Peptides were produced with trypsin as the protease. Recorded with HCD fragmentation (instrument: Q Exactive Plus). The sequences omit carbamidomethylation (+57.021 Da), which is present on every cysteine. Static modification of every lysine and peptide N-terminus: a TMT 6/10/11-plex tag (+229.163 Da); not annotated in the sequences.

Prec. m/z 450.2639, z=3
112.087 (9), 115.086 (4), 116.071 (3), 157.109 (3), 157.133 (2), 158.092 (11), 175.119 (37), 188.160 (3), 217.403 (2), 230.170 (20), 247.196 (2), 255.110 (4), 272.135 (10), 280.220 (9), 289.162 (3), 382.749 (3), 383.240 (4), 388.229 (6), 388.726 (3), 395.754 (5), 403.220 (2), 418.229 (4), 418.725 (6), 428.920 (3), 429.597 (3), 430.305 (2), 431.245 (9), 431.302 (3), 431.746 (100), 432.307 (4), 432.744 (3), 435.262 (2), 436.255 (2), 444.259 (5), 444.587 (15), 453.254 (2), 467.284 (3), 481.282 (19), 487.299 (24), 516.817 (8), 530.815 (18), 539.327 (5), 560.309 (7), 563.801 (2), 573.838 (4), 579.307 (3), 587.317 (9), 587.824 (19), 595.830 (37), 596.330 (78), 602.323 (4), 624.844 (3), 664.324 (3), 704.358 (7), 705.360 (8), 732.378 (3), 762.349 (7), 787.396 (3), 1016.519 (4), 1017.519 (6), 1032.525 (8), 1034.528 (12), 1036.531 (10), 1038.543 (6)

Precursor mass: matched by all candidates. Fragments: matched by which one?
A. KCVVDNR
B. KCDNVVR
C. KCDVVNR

C fits best.

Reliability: 0.99
Fragment matches:
ion	m/z
immonium R-NH3	112.087
y1-H2O	157.109
y1-NH3	158.092
y1	175.119
intact tag	230.170
y2-NH3	272.135
y2	289.162
y3	388.229
b3(2+)	431.746
parent-H2O(3+)	444.259
parent-NH3(3+)	444.587
b4(2+)	481.282
y4	487.299
b5(2+)	530.815
y5	602.323
y6	762.349